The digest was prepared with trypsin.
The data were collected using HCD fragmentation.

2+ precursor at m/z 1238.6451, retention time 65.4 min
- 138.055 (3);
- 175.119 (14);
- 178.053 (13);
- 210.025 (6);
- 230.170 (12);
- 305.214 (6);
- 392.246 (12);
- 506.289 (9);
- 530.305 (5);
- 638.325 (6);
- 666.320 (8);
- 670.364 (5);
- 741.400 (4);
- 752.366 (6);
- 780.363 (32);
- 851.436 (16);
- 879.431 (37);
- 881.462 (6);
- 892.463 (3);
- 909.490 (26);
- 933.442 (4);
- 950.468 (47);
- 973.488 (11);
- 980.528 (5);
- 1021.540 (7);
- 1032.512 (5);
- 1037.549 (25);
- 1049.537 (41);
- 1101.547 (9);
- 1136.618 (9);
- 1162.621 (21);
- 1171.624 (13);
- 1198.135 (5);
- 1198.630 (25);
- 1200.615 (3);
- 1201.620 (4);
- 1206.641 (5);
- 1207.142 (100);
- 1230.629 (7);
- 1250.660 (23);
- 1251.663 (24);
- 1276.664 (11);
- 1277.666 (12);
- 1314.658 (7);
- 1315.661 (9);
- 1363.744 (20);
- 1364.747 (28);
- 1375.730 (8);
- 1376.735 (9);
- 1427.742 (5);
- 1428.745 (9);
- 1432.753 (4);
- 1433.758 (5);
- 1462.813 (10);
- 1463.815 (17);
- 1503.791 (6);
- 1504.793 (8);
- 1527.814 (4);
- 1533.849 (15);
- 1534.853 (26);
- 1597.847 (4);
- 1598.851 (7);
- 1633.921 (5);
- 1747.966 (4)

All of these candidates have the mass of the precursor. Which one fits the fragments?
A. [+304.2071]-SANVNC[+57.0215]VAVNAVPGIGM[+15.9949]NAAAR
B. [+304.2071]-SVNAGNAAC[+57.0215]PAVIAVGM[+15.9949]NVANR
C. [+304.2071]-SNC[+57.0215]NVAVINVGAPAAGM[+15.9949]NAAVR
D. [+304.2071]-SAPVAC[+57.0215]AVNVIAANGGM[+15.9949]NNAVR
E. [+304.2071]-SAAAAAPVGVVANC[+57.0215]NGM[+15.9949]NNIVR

Chosen: C ([+304.2071]-SNC[+57.0215]NVAVINVGAPAAGM[+15.9949]NAAVR). Number of matched b and y ions: 7 for A, 2 for B, 20 for C, 2 for D and 3 for E.

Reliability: 0.99
Assignments: 175.119 = y1+, 530.305 = y5+, 973.488 = y10+, 1101.547 = y12+, 1200.615 = y13+, 1314.658 = y14+, 1427.742 = y15+, 1597.847 = y17+, 392.246 = b1+, 506.289 = b2+, 666.320 = b3+, 780.363 = b4+, 879.431 = b5+, 950.468 = b6+, 1049.537 = b7+, 1162.621 = b8+, 1276.664 = b9+, 1375.730 = b10+, 1432.753 = b11+, 1503.791 = b12+, 670.364 = y7-CH4SO+, 741.400 = y8-CH4SO+, 909.490 = y10-CH4SO+, 980.528 = y11-CH4SO+, 1037.549 = y12-CH4SO+, 1136.618 = y13-CH4SO+, 1250.660 = y14-CH4SO+, 1363.744 = y15-CH4SO+, 1462.813 = y16-CH4SO+, 1533.849 = y17-CH4SO+, 933.442 = b6-NH3+, 1032.512 = b7-NH3+, 638.325 = a3+, 752.366 = a4+, 851.436 = a5+, 1021.540 = a7+, 1206.641 = parent-CH4SO++, 305.214 = tag ion, 1201.620 = y13+ iso1, 1251.663 = y14-CH4SO+ iso1, 1277.666 = b9+ iso1, 1315.661 = y14+ iso1, 1364.747 = y15-CH4SO+ iso1, 1376.735 = b10+ iso1, 1428.745 = y15+ iso1, 1433.758 = b11+ iso1, 1463.815 = y16-CH4SO+ iso1, 1504.793 = b12+ iso1, 1534.853 = y17-CH4SO+ iso1